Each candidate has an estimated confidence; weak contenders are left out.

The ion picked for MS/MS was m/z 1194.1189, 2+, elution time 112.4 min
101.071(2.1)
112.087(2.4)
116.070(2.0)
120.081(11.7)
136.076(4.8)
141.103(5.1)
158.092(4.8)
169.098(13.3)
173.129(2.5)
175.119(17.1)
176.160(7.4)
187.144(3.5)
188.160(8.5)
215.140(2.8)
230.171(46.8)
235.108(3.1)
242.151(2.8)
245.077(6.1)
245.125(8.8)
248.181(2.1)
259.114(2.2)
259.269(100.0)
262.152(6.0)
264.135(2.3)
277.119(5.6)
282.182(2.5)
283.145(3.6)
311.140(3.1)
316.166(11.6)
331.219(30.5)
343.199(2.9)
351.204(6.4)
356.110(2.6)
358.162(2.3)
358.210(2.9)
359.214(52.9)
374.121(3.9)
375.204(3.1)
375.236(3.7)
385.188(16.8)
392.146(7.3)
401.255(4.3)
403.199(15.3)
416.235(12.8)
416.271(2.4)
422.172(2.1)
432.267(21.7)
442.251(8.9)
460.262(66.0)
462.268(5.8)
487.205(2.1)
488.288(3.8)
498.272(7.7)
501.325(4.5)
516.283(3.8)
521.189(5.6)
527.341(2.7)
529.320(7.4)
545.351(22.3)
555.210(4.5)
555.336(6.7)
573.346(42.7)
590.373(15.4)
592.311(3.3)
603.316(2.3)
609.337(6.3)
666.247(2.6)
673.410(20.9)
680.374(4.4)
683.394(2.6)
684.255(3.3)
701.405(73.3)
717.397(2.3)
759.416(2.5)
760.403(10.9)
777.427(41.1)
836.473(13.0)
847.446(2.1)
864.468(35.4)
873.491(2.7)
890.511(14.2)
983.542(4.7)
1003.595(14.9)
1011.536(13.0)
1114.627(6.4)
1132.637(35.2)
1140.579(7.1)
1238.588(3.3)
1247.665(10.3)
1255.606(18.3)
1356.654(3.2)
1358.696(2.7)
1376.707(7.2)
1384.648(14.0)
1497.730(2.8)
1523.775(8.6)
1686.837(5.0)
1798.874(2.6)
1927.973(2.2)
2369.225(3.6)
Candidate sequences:
1. (+229.16)-ETLQYFEDEILPAFSISR	secure
PTMs: a TMT 6/10/11-plex tag on the N-terminus; Mass error: -1.1 ppm; Matched intensity: 79%; Bond coverage: 17 of 17; Protein: Putative sporulation hydrolase CotR (cotR, O06996); Neutral mass: 2386.223 Da; Order not shown by the fragments: none
Assignments:
101.07 → immonium Q
112.09 → immonium R-17
120.08 → immonium F
136.08 → immonium Y
141.10 → internal PA-28
158.09 → y1-17
169.10 → internal PA
175.12 → y1
187.14 → internal TL-28
215.14 → internal TL
230.17 → cleaved tag
235.11 → internal FS
242.15 → internal LQ
245.08 → internal ED
245.13 → y2-17
262.15 → y2
277.12 → internal FE
282.18 → internal LPA
283.15 → internal YF-28
311.14 → internal YF
316.17 → internal PAF
331.22 → a1
343.20 → internal TLQ
356.11 → internal EDE-18
358.16 → internal DEI
358.21 → y3-17
359.21 → b1
374.12 → internal EDE
375.24 → y3
392.15 → internal FED
403.20 → internal PAFS
432.27 → a2
442.25 → b2-18
460.26 → b2
462.27 → y4
487.21 → internal EDEI
516.28 → internal PAFSI
521.19 → internal FEDE
545.35 → a3
555.21 → internal YFED
555.34 → b3-18
573.35 → b3
592.31 → y5-17
603.32 → internal PAFSIS
609.34 → y5
673.41 → a4
680.37 → y6
683.39 → b4-18
701.41 → b4
759.42 → y7-18
760.40 → y7-17
777.43 → y7
836.47 → a5
847.45 → b5-17
864.47 → b5
873.49 → y8-17
890.51 → y8
983.54 → a6
1003.60 → y9
1011.54 → b6
1114.63 → y10-18
1132.64 → y10
1140.58 → b7
1238.59 → b8-17
1247.67 → y11
1255.61 → b8
1356.65 → a9
1358.70 → y12-18
1376.71 → y12
1384.65 → b9
1497.73 → b10
1523.78 → y13
1686.84 → y14
1927.97 → y16

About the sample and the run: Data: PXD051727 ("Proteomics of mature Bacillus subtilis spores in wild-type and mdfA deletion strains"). Sample from Bacillus subtilis PY79. The sample: strain: PY79; material: mature spores; extract: high pH reversed-phase peptide fraction; fraction: 4. Protein digestion was performed with trypsin. The mass spectrometer used for acquisition was Orbitrap Fusion.